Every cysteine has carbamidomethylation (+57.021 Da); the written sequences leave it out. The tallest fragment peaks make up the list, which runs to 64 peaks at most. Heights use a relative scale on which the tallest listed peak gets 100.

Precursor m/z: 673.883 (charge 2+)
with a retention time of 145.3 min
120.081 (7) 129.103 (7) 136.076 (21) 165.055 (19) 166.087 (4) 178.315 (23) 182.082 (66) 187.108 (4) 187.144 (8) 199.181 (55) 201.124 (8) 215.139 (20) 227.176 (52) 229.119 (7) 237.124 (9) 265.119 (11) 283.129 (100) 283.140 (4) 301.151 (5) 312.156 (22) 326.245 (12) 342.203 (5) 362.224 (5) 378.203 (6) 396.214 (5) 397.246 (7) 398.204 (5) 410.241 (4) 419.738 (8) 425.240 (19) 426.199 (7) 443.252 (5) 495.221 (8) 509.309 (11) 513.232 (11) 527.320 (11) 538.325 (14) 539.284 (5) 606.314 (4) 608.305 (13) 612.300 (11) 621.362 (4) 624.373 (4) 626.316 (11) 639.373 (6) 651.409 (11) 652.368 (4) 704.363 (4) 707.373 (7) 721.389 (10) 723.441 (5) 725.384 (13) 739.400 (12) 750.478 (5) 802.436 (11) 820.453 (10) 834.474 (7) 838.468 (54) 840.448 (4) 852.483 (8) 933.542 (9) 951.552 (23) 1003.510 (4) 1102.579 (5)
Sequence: LIVSNPVDILTY
Assignment confidence: high, 90%
Alternative assignments: IIVSNPVDILTY (very low, 5%)
Molecular formula: C63H103N13O19; Theoretical neutral mass: 1345.7493 Da; Bonds covered: 9 of 11; Observed mass: 1345.751 Da; Stretches of unproven order: S4-N5
Ion assignments (best match): 136.076 [imm. Y], 182.082 [y1], 187.108 [internal-VS], 187.144 [internal-LT-CO], 199.181 [a2], 201.124 [internal-DI-CO], 215.139 [internal-LT], 227.176 [b2], 229.119 [internal-DI], 265.119 [y2-H2O], 283.129 [y2], 283.140 [internal-VSN-H2O], 301.151 [internal-VSN], 312.156 [internal-PVD], 326.245 [b3], 342.203 [internal-DIL], 378.203 [y3-H2O], 396.214 [y3], 398.204 [internal-VSNP], 425.240 [internal-PVDI], 426.199 [internal-NPVD], 443.252 [internal-DILT], 509.309 [b5-H2O], 527.320 [b5], 538.325 [internal-PVDIL], 606.314 [y5-H2O], 624.373 [b6], 639.373 [internal-PVDILT], 723.441 [b7], 802.436 [y7-H2O], 820.453 [y7], 838.468 [b8], 933.542 [b9-H2O], 951.552 [b9], 1003.510 [y9-H2O], 1102.579 [y10-H2O]

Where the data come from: The analysed material came from Homo sapiens. Sample details: method: Orbitrap Fusion Lumos, chymotrypsin digest, EThcD. Proteolysis was carried out with chymotrypsin. MS2 fragmentation method: HCD.